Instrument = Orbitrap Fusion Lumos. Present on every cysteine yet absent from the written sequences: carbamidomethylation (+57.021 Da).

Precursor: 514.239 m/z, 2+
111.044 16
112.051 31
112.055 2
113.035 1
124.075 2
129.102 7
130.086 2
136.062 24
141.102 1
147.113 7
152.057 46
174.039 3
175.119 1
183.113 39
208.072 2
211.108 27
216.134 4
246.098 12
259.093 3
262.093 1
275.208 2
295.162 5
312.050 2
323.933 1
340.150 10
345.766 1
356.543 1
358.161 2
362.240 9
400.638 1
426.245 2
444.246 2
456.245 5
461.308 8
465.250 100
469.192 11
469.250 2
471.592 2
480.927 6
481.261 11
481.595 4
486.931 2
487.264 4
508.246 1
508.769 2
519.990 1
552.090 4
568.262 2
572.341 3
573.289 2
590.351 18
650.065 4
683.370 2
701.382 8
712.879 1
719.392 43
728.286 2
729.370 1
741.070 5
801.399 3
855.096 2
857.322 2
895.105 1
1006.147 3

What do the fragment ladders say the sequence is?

The 2+ precursor at m/z 514.239 corresponds to a neutral mass of 1026.463 Da.

Start at 19.018 (water plus a proton) and follow the y series from the C-terminus:
y1 147.113: +128.095 = K
y2 275.208: +128.095 = K
y3 362.240: +87.032 = S
y4 461.308: +99.068 = V
y5 590.351: +129.043 = E
y6 719.392: +129.041 = E
Intact peptide (MH+) less the final y ion: 308.08 = unidentified residues

So far the sequence reads [308.08]EEVSKK, with masses in place of the unread parts.

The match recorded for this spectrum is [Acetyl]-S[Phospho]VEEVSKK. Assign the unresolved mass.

[Acetyl]-S[Phospho]V weighs 308.077, for the gap of 308.08.
Total: 1026.463 Da calculated, 1026.463 Da from the precursor.

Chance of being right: 99%
Fragment annotation: 129.102 -> y(1)-H2O | 130.086 -> y(1)-NH3 | 147.113 -> y(1) | 211.108 -> b(2)-H3PO4 | 216.134 -> internal SK | 259.093 -> internal EE | 275.208 -> y(2) | 340.150 -> b(3)-H3PO4 | 358.161 -> internal VEE | 362.240 -> y(3) | 444.246 -> internal EVSK | 461.308 -> y(4) | 465.250 -> prec-H3PO4^2 | 469.192 -> b(4)-H3PO4 | 568.262 -> b(5)-H3PO4 | 572.341 -> y(5)-H2O | 590.351 -> y(5) | 701.382 -> y(6)-H2O | 719.392 -> y(6)